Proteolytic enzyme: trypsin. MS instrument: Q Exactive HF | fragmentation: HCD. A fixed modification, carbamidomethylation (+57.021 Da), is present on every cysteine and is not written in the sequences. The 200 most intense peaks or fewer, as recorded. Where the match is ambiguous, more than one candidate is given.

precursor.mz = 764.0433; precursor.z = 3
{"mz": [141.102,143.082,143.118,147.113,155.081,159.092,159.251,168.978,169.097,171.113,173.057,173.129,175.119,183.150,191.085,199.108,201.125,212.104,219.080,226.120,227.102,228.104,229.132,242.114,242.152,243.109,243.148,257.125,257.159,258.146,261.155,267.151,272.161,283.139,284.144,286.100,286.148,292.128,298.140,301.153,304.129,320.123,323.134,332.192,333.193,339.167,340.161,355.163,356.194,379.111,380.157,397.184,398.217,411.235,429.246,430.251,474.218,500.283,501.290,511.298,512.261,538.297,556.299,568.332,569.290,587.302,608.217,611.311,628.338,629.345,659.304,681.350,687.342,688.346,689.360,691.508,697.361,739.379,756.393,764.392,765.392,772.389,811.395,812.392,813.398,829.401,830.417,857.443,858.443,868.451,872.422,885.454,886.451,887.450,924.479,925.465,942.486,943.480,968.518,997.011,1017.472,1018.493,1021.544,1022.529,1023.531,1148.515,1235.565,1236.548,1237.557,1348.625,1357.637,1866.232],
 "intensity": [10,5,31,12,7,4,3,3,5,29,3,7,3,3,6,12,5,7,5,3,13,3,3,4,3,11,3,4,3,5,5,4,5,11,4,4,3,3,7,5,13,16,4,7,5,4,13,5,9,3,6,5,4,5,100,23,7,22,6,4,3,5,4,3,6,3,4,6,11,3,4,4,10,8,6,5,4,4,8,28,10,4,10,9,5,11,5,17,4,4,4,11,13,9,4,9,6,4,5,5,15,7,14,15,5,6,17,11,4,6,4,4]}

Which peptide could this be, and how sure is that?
{"AVTDSINQLISMCTQQAPGQK": "99%"}

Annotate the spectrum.
- int AP-28, 141.102
- a(2), 143.118
- y(1), 147.113
- int PG, 155.081
- int AP, 169.097
- b(2), 171.113
- int SM-28, 191.085
- int SM, 219.080
- int APG, 226.120
- int NQ, 243.109
- int QQ, 257.125
- y(2)-18, 257.159
- y(2)-17, 258.146
- b(3), 272.161
- int PGQ, 283.139
- int PGQ isotope, 284.144
- y(3), 332.192
- int INQ, 356.194
- int SMC, 379.111
- y(4)-18, 411.235
- y(4), 429.246
- y(4) isotope, 430.251
- b(5), 474.218
- y(5), 500.283
- y(5) isotope, 501.290
- b(6)-18, 569.290
- b(6), 587.302
- y(6)-17, 611.311
- y(6), 628.338
- y(6) isotope, 629.345
- y(7)-17, 739.379
- y(7), 756.393
- b(8)-18, 811.395
- b(8)-18 isotope, 812.392
- b(8)-18 2nd isotope, 813.398
- b(8), 829.401
- y(8), 857.443
- y(8) isotope, 858.443
- b(9)-18, 924.479
- b(9)-17, 925.465
- b(9), 942.486
- y(9), 1017.472
- y(10), 1148.515
- y(12), 1348.625